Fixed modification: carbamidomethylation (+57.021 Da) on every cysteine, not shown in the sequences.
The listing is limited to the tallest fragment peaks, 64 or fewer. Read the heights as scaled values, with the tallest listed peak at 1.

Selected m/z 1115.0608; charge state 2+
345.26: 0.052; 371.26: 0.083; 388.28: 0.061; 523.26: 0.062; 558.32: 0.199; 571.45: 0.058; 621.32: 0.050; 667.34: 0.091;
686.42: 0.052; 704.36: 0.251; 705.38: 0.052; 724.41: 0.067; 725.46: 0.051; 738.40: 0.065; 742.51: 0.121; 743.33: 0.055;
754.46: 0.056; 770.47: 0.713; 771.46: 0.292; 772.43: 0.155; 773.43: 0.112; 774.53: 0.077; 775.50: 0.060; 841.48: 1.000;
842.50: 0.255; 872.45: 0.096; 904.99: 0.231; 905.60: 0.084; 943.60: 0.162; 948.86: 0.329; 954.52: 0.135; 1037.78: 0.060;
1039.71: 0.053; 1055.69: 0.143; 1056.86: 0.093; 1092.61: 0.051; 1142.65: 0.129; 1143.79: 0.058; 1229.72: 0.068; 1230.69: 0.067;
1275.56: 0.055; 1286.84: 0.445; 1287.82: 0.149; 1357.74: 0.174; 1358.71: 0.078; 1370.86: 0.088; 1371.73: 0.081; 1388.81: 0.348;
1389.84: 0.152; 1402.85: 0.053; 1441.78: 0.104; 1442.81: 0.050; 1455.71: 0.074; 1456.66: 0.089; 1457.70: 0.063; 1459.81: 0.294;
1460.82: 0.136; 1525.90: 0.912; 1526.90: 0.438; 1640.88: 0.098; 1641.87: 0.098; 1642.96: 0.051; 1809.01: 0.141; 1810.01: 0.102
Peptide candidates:
  YAVSPADPAAGSSTIAPDAAAGLR | high
Modified residues: none; Chemical formula: C96H153N27O34; Monoisotopic mass: 2228.1073 Da; Mass error: -0.1 ppm; Matched intensity: 83%; Protein: ABC transporter ATP-binding protein (H641_03340, U1F039); Protein's organism: Cutibacterium granulosum; Residues whose order the peaks leave open: Y1-V3, P5-A6, P8-A9, P17-D18, G22-R24
Peak annotations:
* 345.26 = y3
* 558.32 = y6
* 571.45 = b6-H2O
* 686.42 = b7-H2O
* 704.36 = b7
* 705.38 = b7 iso1
* 754.46 = y17-H2O++
* 770.47 = y8
* 771.46 = y8 iso1
* 841.48 = y9
* 842.50 = y9 iso1
* 872.45 = b9
* 904.99 = y20++
* 943.60 = b10
* 948.86 = y21++
* 954.52 = y10
* 1037.78 = y11-H2O
* 1055.69 = y11
* 1056.86 = y11 iso1
* 1142.65 = y12
* 1143.79 = y12 iso1
* 1229.72 = y13
* 1275.56 = b14
* 1286.84 = y14
* 1287.82 = y14 iso1
* 1357.74 = y15
* 1358.71 = y15 iso1
* 1370.86 = b15-H2O
* 1371.73 = b15-H2O iso1
* 1388.81 = b15
* 1389.84 = b15 iso1
* 1441.78 = b16-H2O
* 1442.81 = b16-H2O iso1
* 1459.81 = b16
* 1460.82 = b16 iso1
* 1525.90 = y17
* 1526.90 = y17 iso1
* 1640.88 = y18
* 1641.87 = y18 iso1
* 1809.01 = y20
* 1810.01 = y20 iso1

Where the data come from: Species: Cutibacterium granulosum DSM 20700. Enzyme used for proteolysis: trypsin. Fragmentation was carried out by CID, with Orbitrap Fusion Lumos as the instrument. Expect fragment mass errors of up to 0.5 m/z.